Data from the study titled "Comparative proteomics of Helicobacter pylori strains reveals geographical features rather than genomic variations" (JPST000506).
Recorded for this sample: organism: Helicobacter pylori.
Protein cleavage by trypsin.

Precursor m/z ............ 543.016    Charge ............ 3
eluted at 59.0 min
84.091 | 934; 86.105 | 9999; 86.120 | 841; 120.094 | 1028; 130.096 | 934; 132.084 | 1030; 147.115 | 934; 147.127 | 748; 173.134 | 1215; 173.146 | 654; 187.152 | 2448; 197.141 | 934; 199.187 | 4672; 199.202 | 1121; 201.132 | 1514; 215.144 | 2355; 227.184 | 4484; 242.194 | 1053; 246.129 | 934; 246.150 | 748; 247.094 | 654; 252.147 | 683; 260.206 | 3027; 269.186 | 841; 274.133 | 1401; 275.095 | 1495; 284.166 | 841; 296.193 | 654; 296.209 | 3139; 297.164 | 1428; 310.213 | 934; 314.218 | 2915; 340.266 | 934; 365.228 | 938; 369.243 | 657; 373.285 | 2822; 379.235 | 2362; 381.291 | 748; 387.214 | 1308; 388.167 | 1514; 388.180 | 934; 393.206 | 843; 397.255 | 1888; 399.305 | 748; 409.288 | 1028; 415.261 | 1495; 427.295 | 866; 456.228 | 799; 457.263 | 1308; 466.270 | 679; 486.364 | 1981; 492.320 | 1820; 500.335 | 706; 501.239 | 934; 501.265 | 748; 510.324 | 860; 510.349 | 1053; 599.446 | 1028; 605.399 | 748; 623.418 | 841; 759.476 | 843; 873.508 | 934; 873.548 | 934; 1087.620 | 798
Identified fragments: 147.12 [y(1)], 373.29 [y(3)], 486.36 [y(4)], 599.45 [y(5)], 759.48 [y(6)], 873.51 [y(7)], 427.30 [b(4)], 296.19 [b(3)-H2O], 409.29 [b(4)-H2O], 623.42 [b(6)-H2O]
Potential peptides:
1. LLSLITLNC[Carbamidomethyl]IILLK (confidence 90%)
Modifications: carbamidomethylation on C9 | Chemical formula: C76H139N17O19S | Calculated mass: 1626.0154 Da | Intensity explained: 13% | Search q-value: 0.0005 | Order not fixed by the main ion series: L1-L4, I5-L7